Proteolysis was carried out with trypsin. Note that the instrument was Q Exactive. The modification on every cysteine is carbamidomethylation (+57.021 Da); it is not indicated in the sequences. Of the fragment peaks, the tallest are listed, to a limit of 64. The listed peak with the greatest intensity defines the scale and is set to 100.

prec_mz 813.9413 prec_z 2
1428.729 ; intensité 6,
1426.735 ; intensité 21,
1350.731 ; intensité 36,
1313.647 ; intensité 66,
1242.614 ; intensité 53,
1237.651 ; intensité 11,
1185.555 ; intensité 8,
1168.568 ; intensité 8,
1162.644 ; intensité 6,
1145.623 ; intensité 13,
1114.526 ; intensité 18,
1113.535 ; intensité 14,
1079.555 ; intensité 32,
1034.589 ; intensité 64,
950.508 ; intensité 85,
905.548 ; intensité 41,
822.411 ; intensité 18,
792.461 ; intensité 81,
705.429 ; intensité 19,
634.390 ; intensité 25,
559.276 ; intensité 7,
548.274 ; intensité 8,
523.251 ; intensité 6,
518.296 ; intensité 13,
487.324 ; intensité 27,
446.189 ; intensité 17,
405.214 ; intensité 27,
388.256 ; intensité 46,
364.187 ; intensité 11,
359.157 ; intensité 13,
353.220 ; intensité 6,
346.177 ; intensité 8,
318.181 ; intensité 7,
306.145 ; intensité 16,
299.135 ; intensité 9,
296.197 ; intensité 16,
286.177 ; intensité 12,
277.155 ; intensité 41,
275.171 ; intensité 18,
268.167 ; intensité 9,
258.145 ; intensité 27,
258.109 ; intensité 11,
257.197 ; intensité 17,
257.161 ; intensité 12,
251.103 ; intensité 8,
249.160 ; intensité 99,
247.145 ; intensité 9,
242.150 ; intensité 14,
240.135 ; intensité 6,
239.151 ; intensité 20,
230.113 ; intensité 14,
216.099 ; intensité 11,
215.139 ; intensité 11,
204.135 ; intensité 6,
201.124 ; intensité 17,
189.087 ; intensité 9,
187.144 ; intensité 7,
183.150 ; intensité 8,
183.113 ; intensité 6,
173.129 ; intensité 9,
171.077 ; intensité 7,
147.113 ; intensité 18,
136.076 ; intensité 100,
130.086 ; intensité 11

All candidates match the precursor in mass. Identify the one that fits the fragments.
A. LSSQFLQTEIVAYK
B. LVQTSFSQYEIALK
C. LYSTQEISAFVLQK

C, that is, LYSTQEISAFVLQK.

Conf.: 99%
Matched peaks: imm. Y = 136.08 | a(2) = 249.16 | y(7) = 792.46 | y(9) = 1034.59 | y(3) = 388.26 | y(8) = 905.55 | b(2) = 277.16 | y(12) = 1350.73 | y(4) = 487.32 | y(2)-NH3 = 258.15 | internal SAFV = 405.21 | y(5) = 634.39 | y(6) = 705.43 | y(2) = 275.17 | y(1) = 147.11 | internal STQE = 446.19 | internal IS = 201.12 | internal SAF = 306.15 | internal LQ = 242.15 | internal TQ = 230.11 | internal TQE = 359.16 | y(10)-NH3 = 1145.62 | y(2)-H2O = 257.16 | b(3) = 364.19 | internal QE = 258.11 | y(1)-NH3 = 130.09 | internal FV = 247.15 | internal IS-CO = 173.13 | internal ST = 189.09 | b(3)-H2O = 346.18 | internal YS = 251.10 | internal ST-H2O = 171.08 | internal AFV = 318.18 | internal IS-H2O = 183.11 | y(10) = 1162.64